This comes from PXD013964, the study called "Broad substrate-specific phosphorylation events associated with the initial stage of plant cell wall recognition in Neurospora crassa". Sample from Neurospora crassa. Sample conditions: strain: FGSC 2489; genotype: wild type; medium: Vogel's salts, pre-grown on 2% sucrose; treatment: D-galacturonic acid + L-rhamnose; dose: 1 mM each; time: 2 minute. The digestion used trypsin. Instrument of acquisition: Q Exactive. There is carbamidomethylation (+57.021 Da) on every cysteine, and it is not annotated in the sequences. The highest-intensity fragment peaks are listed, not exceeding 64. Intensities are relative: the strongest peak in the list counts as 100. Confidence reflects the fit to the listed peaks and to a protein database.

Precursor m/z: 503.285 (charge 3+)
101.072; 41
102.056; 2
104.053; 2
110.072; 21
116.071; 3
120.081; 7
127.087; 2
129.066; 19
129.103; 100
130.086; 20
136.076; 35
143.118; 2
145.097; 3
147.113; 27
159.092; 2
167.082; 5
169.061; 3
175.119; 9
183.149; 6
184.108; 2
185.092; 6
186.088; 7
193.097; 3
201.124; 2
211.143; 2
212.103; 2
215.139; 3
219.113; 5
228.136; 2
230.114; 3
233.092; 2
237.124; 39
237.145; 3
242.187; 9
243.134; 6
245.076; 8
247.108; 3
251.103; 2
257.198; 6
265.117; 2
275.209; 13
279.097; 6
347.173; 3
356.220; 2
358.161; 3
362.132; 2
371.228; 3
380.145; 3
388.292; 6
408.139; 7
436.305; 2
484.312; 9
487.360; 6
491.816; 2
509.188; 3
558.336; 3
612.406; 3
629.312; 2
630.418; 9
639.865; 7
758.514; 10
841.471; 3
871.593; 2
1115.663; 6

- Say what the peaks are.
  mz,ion
147.113,y1 +K
275.209,y2 +K
388.292,y3 +I
487.360,y4 +V
630.418,y5 +E[Methyl]
758.514,y6 +K
871.593,y7 +I
436.305,y7^2
1115.663,y9 +DE
558.336,y9^2
639.865,y10^2 +Y
129.066,b2 +GA
230.114,b3 +T
129.103,y1-H2O
130.086,y1-NH3
257.198,y2-H2O
612.406,y5-H2O
491.816,y8-H2O^2
212.103,b3-H2O
101.072,a2
356.220,int(E[Methyl]VI)
358.161,int(DEI)
362.132,int(TYD-H2O)
371.228,int(EIK)
380.145,int(TYD)
408.139,int(YDE)
484.312,int(IKE[Methyl]V)
509.188,int(TYDE)
102.056,imm E
136.076,imm Y

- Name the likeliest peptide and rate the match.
  GATYDEIKE[Methyl]VIKK
Reliability: 0.90
Alternative assignments: none close

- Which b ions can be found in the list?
  b2 and b3.

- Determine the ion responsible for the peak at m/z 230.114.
  The ion observed at m/z 230.114 is b3. It represents the first 3 residues (GAT), charge 1+.